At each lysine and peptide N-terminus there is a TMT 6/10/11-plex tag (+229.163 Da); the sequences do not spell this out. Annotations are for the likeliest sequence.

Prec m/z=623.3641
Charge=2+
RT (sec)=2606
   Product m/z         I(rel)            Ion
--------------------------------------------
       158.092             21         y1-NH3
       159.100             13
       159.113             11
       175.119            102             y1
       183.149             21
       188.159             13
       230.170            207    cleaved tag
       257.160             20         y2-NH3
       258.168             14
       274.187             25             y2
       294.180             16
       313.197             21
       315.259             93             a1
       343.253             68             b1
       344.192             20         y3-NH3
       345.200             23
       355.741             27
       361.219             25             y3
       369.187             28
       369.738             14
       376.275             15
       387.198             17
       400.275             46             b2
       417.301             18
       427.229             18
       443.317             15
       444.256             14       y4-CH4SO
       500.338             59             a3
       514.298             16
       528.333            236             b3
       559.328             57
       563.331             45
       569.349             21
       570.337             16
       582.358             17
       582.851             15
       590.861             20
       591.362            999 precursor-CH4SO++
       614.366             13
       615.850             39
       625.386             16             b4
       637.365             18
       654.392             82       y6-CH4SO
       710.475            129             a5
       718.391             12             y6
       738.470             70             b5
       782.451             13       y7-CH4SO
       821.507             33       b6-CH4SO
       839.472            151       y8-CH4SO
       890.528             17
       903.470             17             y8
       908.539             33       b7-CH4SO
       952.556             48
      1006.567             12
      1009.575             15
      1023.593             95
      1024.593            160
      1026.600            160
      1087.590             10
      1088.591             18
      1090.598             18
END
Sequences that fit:
- IGQPIM[+15.9949]SVR, near certain, 99%
Mods: oxidation on M6; Monoisotopic mass: 1244.7114 Da; Share of listed intensity explained: 69%; Bonds covered: 8 of 8; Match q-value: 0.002; Measured neutral mass: 1244.714 Da

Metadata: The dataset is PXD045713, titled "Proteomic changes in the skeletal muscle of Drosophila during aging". Organism of origin: Drosophila melanogaster. Sample conditions: run type: fraction series; strain: w1118; material: thorax (skeletal muscle), male; mixed conditions: age 1 week and 8 weeks; fraction: 3. Enzymatic digestion was performed using trypsin. Acquisition: HCD on Orbitrap Fusion.